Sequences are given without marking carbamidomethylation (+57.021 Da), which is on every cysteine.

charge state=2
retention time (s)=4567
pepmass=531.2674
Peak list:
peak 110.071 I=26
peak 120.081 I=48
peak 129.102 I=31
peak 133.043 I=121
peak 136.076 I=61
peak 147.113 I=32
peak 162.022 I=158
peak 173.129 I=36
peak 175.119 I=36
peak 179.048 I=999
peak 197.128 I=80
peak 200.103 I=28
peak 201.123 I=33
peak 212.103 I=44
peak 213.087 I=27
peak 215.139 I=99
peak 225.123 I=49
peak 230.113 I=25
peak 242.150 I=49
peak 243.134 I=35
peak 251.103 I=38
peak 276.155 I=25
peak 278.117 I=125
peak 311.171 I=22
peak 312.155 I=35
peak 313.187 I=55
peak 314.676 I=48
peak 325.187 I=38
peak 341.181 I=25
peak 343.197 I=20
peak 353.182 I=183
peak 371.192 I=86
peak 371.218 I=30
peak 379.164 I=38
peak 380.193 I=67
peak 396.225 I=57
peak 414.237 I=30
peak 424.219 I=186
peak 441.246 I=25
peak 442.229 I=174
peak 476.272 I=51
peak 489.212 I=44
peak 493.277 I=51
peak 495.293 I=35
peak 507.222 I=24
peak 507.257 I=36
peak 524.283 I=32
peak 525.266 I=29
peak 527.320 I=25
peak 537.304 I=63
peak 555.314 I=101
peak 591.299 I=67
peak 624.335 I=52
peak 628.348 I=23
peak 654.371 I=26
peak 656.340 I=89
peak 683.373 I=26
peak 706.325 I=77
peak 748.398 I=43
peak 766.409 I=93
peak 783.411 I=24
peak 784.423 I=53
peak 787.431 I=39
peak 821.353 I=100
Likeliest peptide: EIQALQTVC - 99%
PTMs: only the fixed ones
Calculated mass: 1060.5223 Da
Matched intensity: 63%
Protein match: C-type lectin domain family 3 member A (CLEC3A, O75596)
Interpreted peaks:
179.048	y1 +C
278.117	y2 +V
379.164	y3 +T
507.222	y4 +Q
243.134	b2 +EI
371.192	b3 +Q
442.229	b4 +A
555.314	b5 +L
683.373	b6 +Q
784.423	b7 +T
489.212	y4-H2O
225.123	b2-H2O
353.182	b3-H2O
424.219	b4-H2O
537.304	b5-H2O
766.409	b7-H2O
215.139	a2
343.197	a3
414.237	a4
527.320	a5
173.129	int TV-CO
200.103	int QA
201.123	int TV
212.103	int QT-H2O
230.113	int QT
242.150	int IQ
313.187	int IQA
441.246	int QALQ
133.043	imm(C(cam))

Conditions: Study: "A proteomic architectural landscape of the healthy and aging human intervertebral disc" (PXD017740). Material from Homo sapiens was analysed. Conditions of this sample: material: intervertebral disc; extract: 4M guanidine hydrochloride extract, tryptic peptides; fraction: high pH reversed-phase fraction 2. Proteolysis was carried out with trypsin. MS instrument: Orbitrap Fusion Lumos | fragmentation: HCD.